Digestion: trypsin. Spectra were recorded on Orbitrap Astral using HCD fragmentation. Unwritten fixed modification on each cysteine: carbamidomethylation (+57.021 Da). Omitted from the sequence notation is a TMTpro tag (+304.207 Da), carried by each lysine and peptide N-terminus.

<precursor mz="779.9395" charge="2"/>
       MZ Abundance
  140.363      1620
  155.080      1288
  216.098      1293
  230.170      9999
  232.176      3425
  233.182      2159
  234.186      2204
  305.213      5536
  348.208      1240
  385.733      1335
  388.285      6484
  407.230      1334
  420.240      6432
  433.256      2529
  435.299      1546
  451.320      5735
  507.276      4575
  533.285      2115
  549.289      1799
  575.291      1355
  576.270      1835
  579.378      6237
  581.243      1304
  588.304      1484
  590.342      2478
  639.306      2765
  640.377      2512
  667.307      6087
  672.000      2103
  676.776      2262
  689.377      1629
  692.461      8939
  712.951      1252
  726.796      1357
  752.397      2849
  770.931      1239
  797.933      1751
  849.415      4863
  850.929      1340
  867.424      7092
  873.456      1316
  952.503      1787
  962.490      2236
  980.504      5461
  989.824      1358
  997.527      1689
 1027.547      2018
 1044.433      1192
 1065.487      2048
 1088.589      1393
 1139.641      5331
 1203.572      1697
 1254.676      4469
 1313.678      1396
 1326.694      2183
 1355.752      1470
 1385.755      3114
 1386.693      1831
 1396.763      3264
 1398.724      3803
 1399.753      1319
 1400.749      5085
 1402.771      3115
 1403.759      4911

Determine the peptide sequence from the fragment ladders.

The neutral mass calculated from the precursor m/z 779.9395 and charge 2+ is 1557.864 Da.

y ions read from the C-terminal end; the starting point is water plus a proton (19.018):
y1 451.320: +432.302 = K(+304.21)
y2 579.378: +128.058 = Q
y3 692.461: +113.083 = L/I
y(n) 1139.641: +447.180 = a gap (residues unknown)
Whole peptide (MH+) minus the last y ion: 419.23 = D with the terminal +304.21

b series, reading in from the N-terminus, initial value a proton (1.007):
b1 420.240: +419.233 = D with the terminal +304.21
b2 507.276: +87.036 = S
b3 667.307: +160.031 = C(+57.02)
b5 867.424: +200.117 = possibly L/I + S, or T + V
b6 980.504: +113.080 = L/I
Mass difference, last b ion to MH+ minus H2O: 560.36 = possibly K(+304.21) + Q

The steps fix DSC<gap 200.117>LQK, where a mass stands for residues that they leave open. L is written for L/I.

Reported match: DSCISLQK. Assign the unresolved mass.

- IS: calculated 200.116, observed 200.117
Whole peptide: calculated 1557.868 Da, measured 1557.864.

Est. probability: 99%
Labelled peaks:
y1: 451.320
y2: 579.378
y3: 692.461
y7: 1139.641
b1: 420.240
b2: 507.276
b3: 667.307
b5: 867.424
b6: 980.504
b5-H2O: 849.415
b6-H2O: 962.490
a3: 639.306
precursor-H2O^2+: 770.931
intact tag: 305.213